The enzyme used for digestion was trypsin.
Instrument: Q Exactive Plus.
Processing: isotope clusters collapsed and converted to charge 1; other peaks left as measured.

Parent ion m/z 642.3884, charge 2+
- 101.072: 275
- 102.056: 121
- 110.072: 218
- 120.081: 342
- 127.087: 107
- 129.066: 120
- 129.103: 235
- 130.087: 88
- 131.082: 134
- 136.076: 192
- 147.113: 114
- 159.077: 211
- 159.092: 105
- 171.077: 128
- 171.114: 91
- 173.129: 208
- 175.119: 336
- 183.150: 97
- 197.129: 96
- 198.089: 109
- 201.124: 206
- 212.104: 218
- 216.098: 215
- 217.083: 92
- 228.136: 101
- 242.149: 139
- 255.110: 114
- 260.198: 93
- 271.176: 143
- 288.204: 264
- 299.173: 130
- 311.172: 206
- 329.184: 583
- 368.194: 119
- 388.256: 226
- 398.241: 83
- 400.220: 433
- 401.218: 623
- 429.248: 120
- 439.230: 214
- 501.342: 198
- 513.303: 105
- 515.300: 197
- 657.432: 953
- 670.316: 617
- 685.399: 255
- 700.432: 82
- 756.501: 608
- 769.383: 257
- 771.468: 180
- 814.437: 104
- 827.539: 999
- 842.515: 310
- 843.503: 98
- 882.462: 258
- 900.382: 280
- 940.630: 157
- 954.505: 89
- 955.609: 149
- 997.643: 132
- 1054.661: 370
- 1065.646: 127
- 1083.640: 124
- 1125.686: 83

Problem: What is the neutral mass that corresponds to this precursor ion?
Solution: In daltons, 1282.762, from (m/z − 1.00728) × 2.

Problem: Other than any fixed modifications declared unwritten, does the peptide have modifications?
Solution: Nope.

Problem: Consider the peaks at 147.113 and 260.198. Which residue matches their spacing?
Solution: Here the gap is 113.085, a match for leucine or isoleucine (L/I) with its residue mass of 113.084.

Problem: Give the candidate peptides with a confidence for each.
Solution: ASAGGLAVGVLGALK (almost certain)

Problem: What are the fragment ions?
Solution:
y1-H2O	129.103
y1-NH3	130.087
a2	131.082
y1	147.113
b2	159.077
int(SAG-H2O)	198.089
b3-H2O	212.104
int(SAG)	216.098
int(GGL)	228.136
int(GLA)	242.149
y2	260.198
int(AGGL)	299.173
y4	388.256
b6-H2O	439.230
y5	501.342
y7	657.432
y8	756.501
y9	827.539
y10	940.630
y11	997.643
y12	1054.661

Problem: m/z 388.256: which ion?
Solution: m/z 388.256 is due to y4, that is, the last 4 residues (GALK), charge 1+.

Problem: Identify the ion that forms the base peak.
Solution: The signal at m/z 827.539 corresponds to y9, namely the last 9 residues (AVGVLGALK), charge 1+.